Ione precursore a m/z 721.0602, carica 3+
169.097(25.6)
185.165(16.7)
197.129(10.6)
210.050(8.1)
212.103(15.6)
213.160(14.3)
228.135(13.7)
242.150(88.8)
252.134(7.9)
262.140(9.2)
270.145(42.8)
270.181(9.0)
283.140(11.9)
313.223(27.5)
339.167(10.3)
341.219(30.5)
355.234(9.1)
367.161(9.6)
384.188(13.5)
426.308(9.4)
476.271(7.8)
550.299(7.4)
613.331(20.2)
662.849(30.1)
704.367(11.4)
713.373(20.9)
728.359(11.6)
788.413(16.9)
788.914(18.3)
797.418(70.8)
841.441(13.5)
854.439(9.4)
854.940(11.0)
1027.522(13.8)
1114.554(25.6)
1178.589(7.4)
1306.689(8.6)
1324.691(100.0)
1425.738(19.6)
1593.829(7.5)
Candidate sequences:
* AGLVLNPATPLSWLDHTLDK [0.99]
Molecular formula: C99H157N25O29
Error: +0.4 ppm
Protein: Ribulose-phosphate 3-epimerase 2 (rpe2, Q04539)
Precursor neutral mass: 2160.159 Da
Annotation:
169.097(25.6) int. PA
185.165(16.7) int. LV-CO
197.129(10.6) n/a
210.050(8.1) n/a
212.103(15.6) int. NP
213.160(14.3) int. LV
228.135(13.7) int. LN
242.150(88.8) b3
252.134(7.9) int. PAT-H2O
262.140(9.2) y2
270.145(42.8) int. PAT
270.181(9.0) int. GLV
283.140(11.9) int. NPA
313.223(27.5) a4
339.167(10.3) n/a
341.219(30.5) b4
355.234(9.1) n/a
367.161(9.6) n/a
384.188(13.5) int. NPAT
426.308(9.4) n/a
476.271(7.8) y4
550.299(7.4) n/a
613.331(20.2) y5
662.849(30.1) y11++
704.367(11.4) y12-H2O++
713.373(20.9) y12++
728.359(11.6) y6
788.413(16.9) y14-H2O++
788.914(18.3) y14-H2O++ iso1
797.418(70.8) y14++
841.441(13.5) y7
854.439(9.4) y15++
854.940(11.0) y15++ iso1
1027.522(13.8) y8
1114.554(25.6) y9
1178.589(7.4) n/a
1306.689(8.6) y11-H2O
1324.691(100.0) y11
1425.738(19.6) y12
1593.829(7.5) y14

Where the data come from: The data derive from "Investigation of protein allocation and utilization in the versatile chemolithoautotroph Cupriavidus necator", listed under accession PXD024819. Source species: Cupriavidus necator H16. Conditions of this sample: strain: H16 (DSM 428); genome: GCA_000009285.2; material: whole cells; setting: chemostat steady state; medium: minimal medium, ammonium limitation (fructose carbon source); dilution rate: 0.25 per hour. Enzyme used for proteolysis: trypsin. How were the spectra acquired? On Q Exactive HF, using HCD.